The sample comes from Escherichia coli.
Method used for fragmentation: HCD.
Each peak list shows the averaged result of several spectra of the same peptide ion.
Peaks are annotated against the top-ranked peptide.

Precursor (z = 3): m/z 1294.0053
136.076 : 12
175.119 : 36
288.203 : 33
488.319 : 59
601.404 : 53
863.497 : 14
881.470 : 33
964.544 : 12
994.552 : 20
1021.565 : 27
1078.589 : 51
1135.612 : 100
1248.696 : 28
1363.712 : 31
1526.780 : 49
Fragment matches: 175.12 is y(1); 288.20 is y(2); 488.32 is y(4); 601.40 is y(5); 863.50 is y(7); 964.54 is y(8); 1021.57 is y(9); 1078.59 is y(10); 1135.61 is y(11); 1248.70 is y(12); 1363.71 is y(13); 1526.78 is y(14); 881.47 is b(9); 994.55 is b(10); 136.08 is imm. Y
First choice: LLNEPTAAAIAYGLDSGQEGVIAVYDLGGGTFDISILR (90%)
Mods: none
Formula: C174H275N43O57
Share of listed intensity explained: 100%
Bond coverage: 14 of 37
Protein: Chaperone protein HscA (hscA, P0A6Z1)
Position in protein: 182-219
Taxon: Escherichia coli